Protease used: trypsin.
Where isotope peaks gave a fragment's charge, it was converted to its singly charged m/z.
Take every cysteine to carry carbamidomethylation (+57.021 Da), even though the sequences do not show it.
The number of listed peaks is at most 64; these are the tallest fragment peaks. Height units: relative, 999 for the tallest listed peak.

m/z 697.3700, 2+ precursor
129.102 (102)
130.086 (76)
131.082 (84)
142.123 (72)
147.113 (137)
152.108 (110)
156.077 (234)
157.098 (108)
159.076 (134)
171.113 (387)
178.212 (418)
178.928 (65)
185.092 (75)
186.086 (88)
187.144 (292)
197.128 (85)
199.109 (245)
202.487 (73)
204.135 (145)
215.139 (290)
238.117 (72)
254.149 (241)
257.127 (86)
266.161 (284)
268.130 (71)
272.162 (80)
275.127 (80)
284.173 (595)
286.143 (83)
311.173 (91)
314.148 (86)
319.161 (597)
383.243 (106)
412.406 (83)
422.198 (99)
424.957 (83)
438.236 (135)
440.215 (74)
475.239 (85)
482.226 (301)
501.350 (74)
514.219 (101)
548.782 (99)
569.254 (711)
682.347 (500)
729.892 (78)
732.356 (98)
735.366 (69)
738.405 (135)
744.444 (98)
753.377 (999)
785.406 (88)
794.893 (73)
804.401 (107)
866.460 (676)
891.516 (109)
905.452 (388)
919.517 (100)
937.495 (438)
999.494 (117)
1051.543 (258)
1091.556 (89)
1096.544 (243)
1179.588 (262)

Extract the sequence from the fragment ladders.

Taking the precursor at m/z 697.3700 with its charge of 2+, we get a neutral mass of 1392.725 Da.

The y-ion series, read from the C-terminus, with a start of 19.018 (water plus a proton):
y1 147.113: +128.095 = K
y2 204.135: +57.022 = G
y3 319.161: +115.026 = maybe D
y4 482.226: +163.065 = Y
y5 569.254: +87.028 = S
y6 682.347: +113.093 = L/I
y7 753.377: +71.030 = A
y8 866.460: +113.083 = L/I
y9 937.495: +71.035 = A
y10 1051.543: +114.048 = N
y(n) 1179.588: +128.045 = possibly Q, or A + G (order not shown)
Beyond the last y ion, up to the whole peptide (MH+): 214.14 = possibly L/I + T (order not shown)

b series read N-terminus first; origin at a proton (1.007):
b2 215.139: +214.132 = possibly L/I + T (order not shown)
b3 272.162: +57.023 = G

b 272.162 plus y 1051.543 differs from the neutral mass plus two protons by 71.04 = A

Putting the steps together: (214.132 Da)GANALALSY(115.026 Da)GK. This is not a full sequence. Each L may be isoleucine.

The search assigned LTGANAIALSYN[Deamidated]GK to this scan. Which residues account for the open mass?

214.132 Da is LT, whose residues add up to 214.132.
115.026 Da is N[Deamidated], whose residues add up to 115.027.
Whole peptide: calculated 1392.725 Da, measured 1392.725.

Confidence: very strong
Peak identities:
- 129.102: y1-H2O
- 130.086: y1-NH3
- 131.082: internal-TG-CO
- 147.113: y1
- 159.076: internal-TG
- 186.086: internal-AN
- 187.144: a2
- 197.128: b2-H2O
- 204.135: y2
- 215.139: b2
- 254.149: b3-H2O
- 257.127: internal-ANA
- 272.162: b3
- 314.148: internal-GANA
- 319.161: y3
- 440.215: b5-NH3
- 482.226: y4
- 569.254: y5
- 682.347: y6
- 735.366: y7-H2O
- 753.377: y7
- 866.460: y8
- 937.495: y9
- 1051.543: y10
- 1179.588: y12